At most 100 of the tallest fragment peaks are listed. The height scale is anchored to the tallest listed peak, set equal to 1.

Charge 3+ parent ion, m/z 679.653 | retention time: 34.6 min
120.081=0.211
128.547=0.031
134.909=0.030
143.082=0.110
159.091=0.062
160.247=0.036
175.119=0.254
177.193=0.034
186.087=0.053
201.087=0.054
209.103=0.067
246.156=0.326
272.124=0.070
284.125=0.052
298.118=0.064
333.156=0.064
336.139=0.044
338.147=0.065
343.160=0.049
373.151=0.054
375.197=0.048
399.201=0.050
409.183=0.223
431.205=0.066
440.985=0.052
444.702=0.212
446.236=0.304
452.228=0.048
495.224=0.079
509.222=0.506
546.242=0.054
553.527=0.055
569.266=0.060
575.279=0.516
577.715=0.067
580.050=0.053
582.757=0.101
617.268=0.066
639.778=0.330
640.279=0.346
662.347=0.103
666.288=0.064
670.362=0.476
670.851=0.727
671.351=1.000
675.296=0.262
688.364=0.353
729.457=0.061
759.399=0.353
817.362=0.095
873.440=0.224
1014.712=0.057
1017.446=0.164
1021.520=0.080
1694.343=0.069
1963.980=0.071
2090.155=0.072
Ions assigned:
175.119 → y1
246.156 → y2
375.197 → y3
446.236 → y4
575.279 → y5
688.364 → y6
759.399 → y7
873.440 → y8
143.082 → b2
272.124 → b3
343.160 → b4
817.362 → b8
409.183 → b8²⁺
444.702 → b9²⁺
1017.446 → b10
509.222 → b10²⁺
582.757 → b11²⁺
639.778 → b12²⁺
675.296 → b13²⁺
666.288 → b13-H2O²⁺
186.087 → int. NA
201.087 → int. AE
209.103 → int. AH
333.156 → int. FNA
338.147 → int. EAH
120.081 → imm F
640.279 → b12²⁺ M+1
Sequence: AAEAHAHEAEFNALEAEAR - very high
Mods: none
Elemental formula: C86H129N27O31
Calculated monoisotopic mass: 2035.9348 Da
Share of listed intensity explained: 59%
Cleavages seen: 14 of 18
From protein: Uncharacterized protein (THSYN_15130, A0A2K8U968)
Neutral mass: 2035.937 Da
Order not fixed by the main ion series: H5-E8

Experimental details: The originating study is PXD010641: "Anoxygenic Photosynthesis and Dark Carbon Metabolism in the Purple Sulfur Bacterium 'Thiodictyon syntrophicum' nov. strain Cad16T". The sample was prepared from Candidatus Thiodictyon syntrophicum str. Cad16. Cell pellets lysed in sodium deoxycholate, sonicated, digested with iST kit; nanoLC C18 column, Q Exactive DDA, label-free quantification with MaxQuant. Digestion protease: trypsin. Peptides were fragmented with HCD and the spectra were recorded on Q Exactive.